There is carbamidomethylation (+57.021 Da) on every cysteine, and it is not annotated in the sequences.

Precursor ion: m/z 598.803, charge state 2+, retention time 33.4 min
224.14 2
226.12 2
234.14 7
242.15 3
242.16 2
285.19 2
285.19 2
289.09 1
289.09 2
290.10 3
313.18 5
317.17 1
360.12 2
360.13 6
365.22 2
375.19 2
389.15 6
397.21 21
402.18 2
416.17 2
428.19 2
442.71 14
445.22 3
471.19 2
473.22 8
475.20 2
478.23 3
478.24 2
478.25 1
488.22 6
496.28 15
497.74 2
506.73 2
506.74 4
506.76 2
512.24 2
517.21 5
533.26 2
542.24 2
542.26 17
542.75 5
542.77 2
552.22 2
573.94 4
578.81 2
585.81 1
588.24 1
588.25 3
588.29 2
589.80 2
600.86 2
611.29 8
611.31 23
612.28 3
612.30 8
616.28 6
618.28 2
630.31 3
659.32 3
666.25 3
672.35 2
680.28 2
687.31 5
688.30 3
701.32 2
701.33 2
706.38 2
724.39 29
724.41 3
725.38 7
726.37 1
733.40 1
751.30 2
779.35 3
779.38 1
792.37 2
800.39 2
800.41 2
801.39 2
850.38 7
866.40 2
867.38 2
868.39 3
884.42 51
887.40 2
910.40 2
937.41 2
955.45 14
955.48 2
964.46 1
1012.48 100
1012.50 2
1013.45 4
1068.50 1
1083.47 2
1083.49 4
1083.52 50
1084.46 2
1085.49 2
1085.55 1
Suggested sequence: IAGACIDVYSK
Confidence: 0.99
Modified residues: only the fixed ones
Calculated monoisotopic mass: 1195.5907 Da
Taxon: Candidatus Lokiarchaeum
Precursor neutral mass: 1195.591 Da
Interpreted peaks:
y2+ 234.14
y3+ 397.21
y4+ 496.28
y5+ 611.31
y6+ 724.39
y7+ 884.42
y7++ 442.71
y8+ 955.45
y8++ 478.23
y9+ 1012.48
y9++ 506.74
y10+ 1083.52
y10++ 542.26
b3+ 242.15
b4+ 313.18
b5+ 473.22
b7+ 701.33
b8+ 800.39
y6-H2O+ 706.38
y7-H2O+ 866.40
y7-NH3+ 867.38
y9-H2O++ 497.74
y10-H2O++ 533.26
b3-H2O+ 224.14
a4+ 285.19
a5+ 445.22
prec-H2O++ 589.80
internal CID 389.15
internal CIDV 488.22

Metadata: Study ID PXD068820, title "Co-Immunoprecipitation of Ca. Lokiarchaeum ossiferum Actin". The sample comes from Candidatus Lokiarchaeum ossiferum. Conditions of this sample: material: formaldehyde-crosslinked cell lysate; treatment: anti-Lokiactin antibody pull-down; extract: immunoprecipitation, on-bead digest. Protease: trypsin. Acquisition was done on timsTOF HT.